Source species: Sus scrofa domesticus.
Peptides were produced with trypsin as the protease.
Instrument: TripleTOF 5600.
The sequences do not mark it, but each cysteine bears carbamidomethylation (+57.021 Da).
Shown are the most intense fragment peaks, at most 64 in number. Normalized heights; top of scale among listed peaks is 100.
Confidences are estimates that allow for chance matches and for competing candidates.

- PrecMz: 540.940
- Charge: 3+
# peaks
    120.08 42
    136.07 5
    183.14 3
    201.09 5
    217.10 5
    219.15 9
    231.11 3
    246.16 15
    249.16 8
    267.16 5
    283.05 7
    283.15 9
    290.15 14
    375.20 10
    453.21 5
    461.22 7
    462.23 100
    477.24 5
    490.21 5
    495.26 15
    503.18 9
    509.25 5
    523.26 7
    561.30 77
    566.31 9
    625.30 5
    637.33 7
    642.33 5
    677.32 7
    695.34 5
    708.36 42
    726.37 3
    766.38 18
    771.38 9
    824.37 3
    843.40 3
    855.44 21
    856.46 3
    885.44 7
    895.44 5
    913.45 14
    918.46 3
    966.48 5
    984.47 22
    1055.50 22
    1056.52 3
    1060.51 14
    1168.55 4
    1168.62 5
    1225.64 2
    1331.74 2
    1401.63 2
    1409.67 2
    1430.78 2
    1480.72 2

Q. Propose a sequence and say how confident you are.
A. AAFYLAEFFVSEAR (confident)

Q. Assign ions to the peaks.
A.
m/z 120.08: imm F
m/z 201.09: internal-AE
m/z 246.16: y2
m/z 290.15: b3
m/z 375.20: y3
m/z 453.21: b4
m/z 462.23: y4
m/z 477.24: internal-YLAE
m/z 495.26: internal-AFYL
m/z 561.30: y5
m/z 566.31: b5
m/z 637.33: b6
m/z 708.36: y6
m/z 766.38: b7
m/z 855.44: y7
m/z 895.44: b8-H2O
m/z 913.45: b8
m/z 966.48: y8-H2O
m/z 984.47: y8
m/z 1055.50: y9
m/z 1060.51: b9
m/z 1168.62: y10

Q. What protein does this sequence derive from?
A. folate gamma-glutamyl hydrolase (GGH, A0A8D1S6A7), residues 302 to 315 (shared; other genes: 1).